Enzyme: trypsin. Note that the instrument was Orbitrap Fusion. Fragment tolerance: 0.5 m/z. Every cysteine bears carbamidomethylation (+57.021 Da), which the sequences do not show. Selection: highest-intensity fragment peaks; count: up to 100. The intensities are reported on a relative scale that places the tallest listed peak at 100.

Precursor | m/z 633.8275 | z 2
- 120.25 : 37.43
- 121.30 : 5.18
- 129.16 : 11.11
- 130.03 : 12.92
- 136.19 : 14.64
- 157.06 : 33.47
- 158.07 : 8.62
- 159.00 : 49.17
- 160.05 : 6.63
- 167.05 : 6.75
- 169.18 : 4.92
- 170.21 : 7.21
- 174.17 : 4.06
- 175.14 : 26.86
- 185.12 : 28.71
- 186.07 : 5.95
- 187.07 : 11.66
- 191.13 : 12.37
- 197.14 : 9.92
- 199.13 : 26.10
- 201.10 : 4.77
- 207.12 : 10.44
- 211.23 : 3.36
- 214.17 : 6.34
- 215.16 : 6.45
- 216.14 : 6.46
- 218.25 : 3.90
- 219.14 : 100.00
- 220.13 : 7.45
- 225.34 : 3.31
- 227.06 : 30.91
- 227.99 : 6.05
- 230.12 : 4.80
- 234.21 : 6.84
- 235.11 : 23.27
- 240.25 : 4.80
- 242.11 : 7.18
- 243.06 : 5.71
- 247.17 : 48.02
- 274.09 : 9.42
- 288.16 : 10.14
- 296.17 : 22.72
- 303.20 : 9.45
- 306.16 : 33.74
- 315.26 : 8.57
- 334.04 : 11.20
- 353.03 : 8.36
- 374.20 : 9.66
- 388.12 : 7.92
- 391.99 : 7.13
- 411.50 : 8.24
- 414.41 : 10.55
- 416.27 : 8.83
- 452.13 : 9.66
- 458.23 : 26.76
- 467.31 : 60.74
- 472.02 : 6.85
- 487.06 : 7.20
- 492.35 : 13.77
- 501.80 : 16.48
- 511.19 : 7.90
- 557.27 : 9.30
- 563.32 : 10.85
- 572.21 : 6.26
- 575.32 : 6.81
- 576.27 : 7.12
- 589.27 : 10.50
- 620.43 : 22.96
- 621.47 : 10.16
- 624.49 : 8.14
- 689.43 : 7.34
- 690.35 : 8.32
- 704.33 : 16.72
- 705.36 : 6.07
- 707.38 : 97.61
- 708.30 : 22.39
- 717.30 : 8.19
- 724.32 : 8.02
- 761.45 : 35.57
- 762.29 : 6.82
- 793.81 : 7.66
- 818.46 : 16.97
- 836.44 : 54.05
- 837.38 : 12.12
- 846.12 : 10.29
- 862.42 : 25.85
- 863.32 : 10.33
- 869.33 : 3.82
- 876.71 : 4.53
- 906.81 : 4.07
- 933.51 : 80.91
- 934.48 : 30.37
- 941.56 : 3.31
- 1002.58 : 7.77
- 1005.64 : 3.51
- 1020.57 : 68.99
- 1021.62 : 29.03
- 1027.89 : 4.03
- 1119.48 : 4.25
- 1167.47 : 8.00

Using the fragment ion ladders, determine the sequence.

The precursor sits at m/z 633.8275 with charge 2+, so the neutral mass is 1265.640 Da.

y ladder, starting at 19.018 for water plus a proton, read from the C-terminus:
y1 175.14: +156.12 = R
y2 303.20: +128.06 = K/Q
y3 416.27: +113.07 = L/I
y4 563.32: +147.05 = F
y5 620.43: +57.11 = G
y6 707.38: +86.95 = S
y7 836.44: +129.06 = E
y8 933.51: +97.07 = P
y9 1020.57: +87.06 = S
y10 1167.47: +146.90 = F
From the last y ion to the whole peptide (MH+): 99.18 = V

Take a proton (1.007) as the start and read the b series from the N-terminus:
b2 247.17: +246.16 = possibly D + M, or F + V, or M(+15.99) + V (order not shown)
b? 704.33: +457.16 = unidentified residues

The assignment is VFSPESGFLQR, and calculation gives its mass as 1265.640 Da. The masses do not tell L from I or K from Q, so that choice is not read from the ladders.

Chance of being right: 0.99
What each peak is:
y1	175.14
y2	303.20
y3	416.27
y4	563.32
y5	620.43
y6	707.38
y7	836.44
y8	933.51
y8++	467.31
y9	1020.57
y10	1167.47
b2	247.17
b7	704.33
y1-H2O	157.06
y6-H2O	689.43
y6-NH3	690.35
y7-H2O	818.46
y9-H2O	1002.58
a2	219.14
a3	306.16
imm F	120.25
y5 M+1	621.47
b7 M+1	705.36
y6 M+1	708.30
y7 M+1	837.38
y8 M+1	934.48
y9 M+1	1021.62